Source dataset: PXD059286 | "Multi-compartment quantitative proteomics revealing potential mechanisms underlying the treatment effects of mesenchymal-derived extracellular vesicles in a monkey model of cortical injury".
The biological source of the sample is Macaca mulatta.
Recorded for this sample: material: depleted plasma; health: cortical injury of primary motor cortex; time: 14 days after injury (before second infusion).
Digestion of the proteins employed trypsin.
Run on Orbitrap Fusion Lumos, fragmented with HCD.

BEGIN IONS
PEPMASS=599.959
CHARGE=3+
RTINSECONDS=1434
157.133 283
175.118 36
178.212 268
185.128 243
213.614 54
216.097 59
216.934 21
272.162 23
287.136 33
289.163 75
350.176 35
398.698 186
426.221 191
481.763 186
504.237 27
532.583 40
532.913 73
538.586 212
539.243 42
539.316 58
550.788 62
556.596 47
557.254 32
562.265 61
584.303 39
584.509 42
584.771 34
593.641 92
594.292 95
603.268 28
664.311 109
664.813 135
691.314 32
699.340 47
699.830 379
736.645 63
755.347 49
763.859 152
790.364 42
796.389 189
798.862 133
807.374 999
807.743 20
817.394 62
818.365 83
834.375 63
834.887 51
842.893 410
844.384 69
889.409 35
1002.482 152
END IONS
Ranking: {"LASQAC(cam)RTNPC(cam)LHGGR": "99%"}
Chemical formula: C71H120N28O23S2
Intensity explained: 72%
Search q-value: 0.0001
Observed mass: 1796.855 Da
Annotation: 175.118 -> y1 | 289.163 -> y3 | 426.221 -> y4 | 213.614 -> y4 2+ | 699.340 -> y6 | 350.176 -> y6 2+ | 796.389 -> y7 | 398.698 -> y7 2+ | 664.311 -> y11 2+ | 699.830 -> y12 2+ | 763.859 -> y13 2+ | 807.374 -> y14 2+ | 538.586 -> y14 3+ | 842.893 -> y15 2+ | 562.265 -> y15 3+ | 185.128 -> b2 | 272.162 -> b3 | 1002.482 -> b9 | 691.314 -> y12-NH3 2+ | 798.862 -> y14-NH3 2+ | 834.375 -> y15-NH3 2+ | 157.133 -> a2 | 216.097 -> internal-SQ | 287.136 -> internal-ASQ | 664.813 -> y11 2+ isotope